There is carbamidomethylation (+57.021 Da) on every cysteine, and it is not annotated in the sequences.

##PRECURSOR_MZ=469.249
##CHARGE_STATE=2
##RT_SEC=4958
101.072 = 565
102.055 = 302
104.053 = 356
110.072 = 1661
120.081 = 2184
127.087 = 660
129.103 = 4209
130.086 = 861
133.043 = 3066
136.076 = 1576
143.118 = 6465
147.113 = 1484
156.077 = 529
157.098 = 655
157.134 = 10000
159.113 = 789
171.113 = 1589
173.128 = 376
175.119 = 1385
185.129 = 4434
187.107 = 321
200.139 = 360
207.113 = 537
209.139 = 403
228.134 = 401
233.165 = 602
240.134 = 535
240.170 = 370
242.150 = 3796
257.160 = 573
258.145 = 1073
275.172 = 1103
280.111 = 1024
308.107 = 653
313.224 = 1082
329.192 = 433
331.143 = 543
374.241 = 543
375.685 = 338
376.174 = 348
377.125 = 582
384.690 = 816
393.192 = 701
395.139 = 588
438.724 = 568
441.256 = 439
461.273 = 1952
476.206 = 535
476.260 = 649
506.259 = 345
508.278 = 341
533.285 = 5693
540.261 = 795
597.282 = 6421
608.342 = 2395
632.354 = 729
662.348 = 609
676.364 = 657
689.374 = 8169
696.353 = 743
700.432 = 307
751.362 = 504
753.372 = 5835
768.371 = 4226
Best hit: ALGVGFAM[+15.9949]R
Estimated probability: 99%
Formula: C41H68N12O11S | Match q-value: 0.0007 | From protein: Fatty acid-binding protein, brain (FABP7, Q05423) | Location: 23-31
Fragment annotation: {"104.053": "imm M", "120.081": "imm F", "157.134": "a2", "175.119": "y1", "185.129": "b2", "242.150": "b3", "329.192": "y3-CH4SO", "393.192": "y3", "476.260": "y4-CH4SO", "533.285": "y5-CH4SO", "540.261": "y4", "597.282": "y5", "632.354": "y6-CH4SO", "689.374": "y7-CH4SO", "696.353": "y6", "753.372": "y7"}

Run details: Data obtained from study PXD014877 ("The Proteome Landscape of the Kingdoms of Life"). Sample details: organism: Gallus gallus; fraction: high-pH fraction 7. Proteins were subjected to digestion with trypsin. Fragmentation by HCD; spectra measured on Q Exactive.